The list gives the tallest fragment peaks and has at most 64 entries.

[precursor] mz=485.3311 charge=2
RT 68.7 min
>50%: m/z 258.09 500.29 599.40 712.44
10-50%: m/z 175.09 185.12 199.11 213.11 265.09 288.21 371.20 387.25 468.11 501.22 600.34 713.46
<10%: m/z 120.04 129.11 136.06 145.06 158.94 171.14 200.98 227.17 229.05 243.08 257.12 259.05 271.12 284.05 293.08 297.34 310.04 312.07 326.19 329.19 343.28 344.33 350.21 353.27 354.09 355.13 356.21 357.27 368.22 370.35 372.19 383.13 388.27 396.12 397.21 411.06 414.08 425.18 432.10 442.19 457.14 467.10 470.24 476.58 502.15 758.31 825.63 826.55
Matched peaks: y1 +R 175.09, y2 +I 288.21, y3 +V 387.25, y4 +L 500.29, y5 +V 599.40, y6 +L 712.44, y7 +L 825.63, b2 +SG 145.06, b3 +L 258.09, b4 +L 371.20, b5 +V 470.24, y2-17 271.12, b4-18 353.27, y3 isotope 388.27, y4 isotope 501.22, y5 isotope 600.34, y6 isotope 713.46
Top hit: SGLLVLVIR
Assignment confidence: probable
Other possibilities: none
Explained intensity: 64% | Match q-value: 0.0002 | From protein: Obscurin (OBSCN, Q5VST9)

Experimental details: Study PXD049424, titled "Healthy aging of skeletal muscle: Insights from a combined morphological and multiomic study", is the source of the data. The sample analysed here came from Homo sapiens. Sample details: material: skeletal muscle biopsy; clinical group: healthy (no neuromuscular disorder); extract: whole tissue protein lysate, tryptic digest. Peptides were produced with trypsin as the protease. Spectra from Orbitrap Fusion Lumos, fragmentation method HCD. Low-resolution MS/MS; allow 0.5 m/z on fragment masses.